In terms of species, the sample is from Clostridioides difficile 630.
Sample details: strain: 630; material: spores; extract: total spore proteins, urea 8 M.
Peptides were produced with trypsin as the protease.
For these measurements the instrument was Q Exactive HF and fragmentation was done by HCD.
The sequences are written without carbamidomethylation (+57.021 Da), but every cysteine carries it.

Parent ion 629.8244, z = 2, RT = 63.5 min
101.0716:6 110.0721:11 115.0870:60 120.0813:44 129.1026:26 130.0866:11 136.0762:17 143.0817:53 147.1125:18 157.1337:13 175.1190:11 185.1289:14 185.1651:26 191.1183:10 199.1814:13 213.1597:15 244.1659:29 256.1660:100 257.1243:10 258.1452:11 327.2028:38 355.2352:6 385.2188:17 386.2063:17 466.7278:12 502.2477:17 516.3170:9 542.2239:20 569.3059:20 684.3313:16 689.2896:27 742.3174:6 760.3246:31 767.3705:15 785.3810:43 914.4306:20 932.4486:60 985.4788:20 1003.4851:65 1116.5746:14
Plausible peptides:
* [Carbamyl]-VIAFTDSHTPK | 0.85
* other | 0.15
Modified residues: carbamylation on the N-terminus
Theoretical neutral mass: 1257.6354 Da
Precursor mass error: -0.9 ppm
Intensity explained: 74%
Source protein: Isochorismatase (CD630_14010, Q18BR6)
Stretches of unproven order: S7-H8
Assignments:
immonium H: 110.0721
a1: 115.0870
immonium F: 120.0813
y1-18: 129.1026
y1-17: 130.0866
b1: 143.0817
y1: 147.1125
internal-IA-28: 157.1337
internal-IA: 185.1289
y2: 244.1659
b2: 256.1660
b3: 327.2028
y8(2+): 466.7278
y9(2+): 502.2477
y5: 569.3059
y6: 684.3313
y7-18: 767.3705
y7: 785.3810
b8: 914.4306
y8: 932.4486
y9-18: 985.4788
y9: 1003.4851
y10: 1116.5746